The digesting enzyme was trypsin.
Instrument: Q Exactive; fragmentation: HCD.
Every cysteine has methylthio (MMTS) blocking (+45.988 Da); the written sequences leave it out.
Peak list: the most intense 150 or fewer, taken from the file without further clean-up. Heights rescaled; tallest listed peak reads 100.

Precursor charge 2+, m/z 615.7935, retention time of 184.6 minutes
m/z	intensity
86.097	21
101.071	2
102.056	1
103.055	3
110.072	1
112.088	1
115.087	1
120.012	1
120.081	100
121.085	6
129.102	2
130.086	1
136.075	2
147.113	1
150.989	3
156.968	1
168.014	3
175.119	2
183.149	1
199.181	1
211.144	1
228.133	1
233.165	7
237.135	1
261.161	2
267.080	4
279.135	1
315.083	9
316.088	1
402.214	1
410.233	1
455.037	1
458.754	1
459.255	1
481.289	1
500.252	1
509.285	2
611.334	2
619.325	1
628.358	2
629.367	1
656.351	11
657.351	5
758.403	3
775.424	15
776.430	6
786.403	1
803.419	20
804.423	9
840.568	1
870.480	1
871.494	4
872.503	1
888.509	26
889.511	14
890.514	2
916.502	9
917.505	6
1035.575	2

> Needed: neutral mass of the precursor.
Taking the proton mass 1.00728 off the m/z and then multiplying by 2 gives 1229.572 Da.

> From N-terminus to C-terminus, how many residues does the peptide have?
Residue count: 10.

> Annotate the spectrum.
m/z 168.014: y1 +C
m/z 315.083: y2 +F
m/z 509.285: b5
m/z 656.351: b6 +F
m/z 803.419: b7 +F
m/z 402.214: b7^2
m/z 916.502: b8 +L
m/z 458.754: b8^2
m/z 237.135: b2-NH3
m/z 481.289: a5
m/z 628.358: a6
m/z 775.424: a7
m/z 888.509: a8
m/z 233.165: internal-FL-CO
m/z 261.161: internal-FL
m/z 500.252: internal-PPSAF
m/z 86.097: imm(L/I)
m/z 112.088: imm(R-NH3)
m/z 120.081: imm(F)
m/z 121.085: imm(F) iso1
m/z 316.088: y2 iso1
m/z 459.255: b8^2 iso1
m/z 629.367: a6 iso1
m/z 657.351: b6 iso1
m/z 776.430: a7 iso1
m/z 804.423: b7 iso1
m/z 889.511: a8 iso1
m/z 890.514: a8 iso2
m/z 917.505: b8 iso1

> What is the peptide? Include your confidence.
1. RPPSAFFLFC, probability 99%

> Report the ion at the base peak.
m/z 120.081 corresponds to imm(F), i.e. the immonium ion of phenylalanine.

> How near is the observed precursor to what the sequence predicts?
Computed m/z 615.7936, giving -0.1 ppm error.